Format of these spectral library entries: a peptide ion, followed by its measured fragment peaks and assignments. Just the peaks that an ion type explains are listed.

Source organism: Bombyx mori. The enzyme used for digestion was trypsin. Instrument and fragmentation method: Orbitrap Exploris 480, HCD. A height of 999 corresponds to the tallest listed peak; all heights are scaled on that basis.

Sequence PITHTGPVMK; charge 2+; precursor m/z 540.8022
129.103(956) <y1-H2O>; 130.087(647) <y1-NH3>; 147.114(999) <y1>; 183.150(988) <a2>;
211.145(298) <b2>; 278.155(311) <y2>; 312.195(151) <b3>; 531.301(244) <y5>;
632.350(361) <y6>; 769.409(181) <y7>; 803.446(186) <b8>; 870.458(395) <y8>
Probability: 99%

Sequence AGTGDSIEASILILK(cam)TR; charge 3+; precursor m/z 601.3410
158.093(127) <y1-NH3>; 175.120(522) <y1>; 230.115(114) <b3>; 276.169(183) <y2>;
461.287(458) <y3>; 574.371(993) <y4>; 584.271(106) <b7-H2O>; 687.456(999) <y5>;
713.311(103) <b8-H2O>; 800.540(977) <y6>; 871.386(174) <b10-H2O>; 913.629(203) <y7>;
1000.658(378) <y8>; 1071.697(320) <y9>; 1200.741(309) <y10>
Probability: 90%